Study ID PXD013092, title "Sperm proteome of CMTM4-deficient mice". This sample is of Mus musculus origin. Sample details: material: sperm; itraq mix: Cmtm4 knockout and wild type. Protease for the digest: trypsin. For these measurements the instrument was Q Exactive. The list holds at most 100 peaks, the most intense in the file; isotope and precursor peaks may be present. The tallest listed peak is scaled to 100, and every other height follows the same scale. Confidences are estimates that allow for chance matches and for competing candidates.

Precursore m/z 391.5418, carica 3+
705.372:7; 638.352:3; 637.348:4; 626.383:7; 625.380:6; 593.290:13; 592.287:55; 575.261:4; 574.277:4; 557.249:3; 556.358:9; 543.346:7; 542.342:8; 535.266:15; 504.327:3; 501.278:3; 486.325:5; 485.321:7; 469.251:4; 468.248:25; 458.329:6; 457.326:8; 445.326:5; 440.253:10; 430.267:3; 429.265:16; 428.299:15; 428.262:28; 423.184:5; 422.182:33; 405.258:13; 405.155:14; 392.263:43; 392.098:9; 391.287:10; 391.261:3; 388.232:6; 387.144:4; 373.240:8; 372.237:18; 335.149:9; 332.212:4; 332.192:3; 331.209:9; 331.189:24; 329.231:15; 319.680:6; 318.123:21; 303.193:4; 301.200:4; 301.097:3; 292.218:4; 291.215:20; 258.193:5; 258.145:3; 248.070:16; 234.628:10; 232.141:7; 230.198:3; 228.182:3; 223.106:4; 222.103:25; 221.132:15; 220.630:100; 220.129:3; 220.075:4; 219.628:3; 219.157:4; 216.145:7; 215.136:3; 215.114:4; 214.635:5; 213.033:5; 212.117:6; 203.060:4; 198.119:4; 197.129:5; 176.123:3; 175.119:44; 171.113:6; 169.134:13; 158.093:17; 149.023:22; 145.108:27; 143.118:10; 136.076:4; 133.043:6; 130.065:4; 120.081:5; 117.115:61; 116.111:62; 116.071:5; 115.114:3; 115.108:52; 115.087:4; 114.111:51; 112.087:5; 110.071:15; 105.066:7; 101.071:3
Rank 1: (itraq4)-WHLGLSC(cam)R
Match confidence: 99%
Modified residues: an iTRAQ 4-plex tag on the N-terminus and carbamidomethylation on C7
Elemental formula: C49[13C]3H81N16[15N]O12S
Calculated mass: 1171.6042 Da
Share of listed intensity explained: 49%
Bond coverage: 7 of 7
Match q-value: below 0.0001
Protein match: Steryl-sulfatase (Sts, P50427)
Location: 143-150
Interpreted peaks:
110.07 → imm H
112.09 → imm R-NH3
114.11 → tag reporter
115.11 → tag reporter
115.11 → tag reporter
116.11 → tag reporter
117.12 → tag reporter
133.04 → imm C(cam)
145.11 → tag ion
158.09 → y1-NH3+
175.12 → y1+
176.12 → y1+ isotope
234.63 → b2++
258.15 → internal GLS
303.19 → a1+
318.12 → y2-NH3+
319.68 → b4++
331.19 → b1+
332.19 → b1+ isotope
335.15 → y2+
405.16 → y3-NH3+
422.18 → y3+
423.18 → y3+ isotope
440.25 → a2+
468.25 → b2+
469.25 → b2+ isotope
535.27 → y4+
574.28 → y5-H2O+
575.26 → y5-NH3+
592.29 → y5+
593.29 → y5+ isotope
705.37 → y6+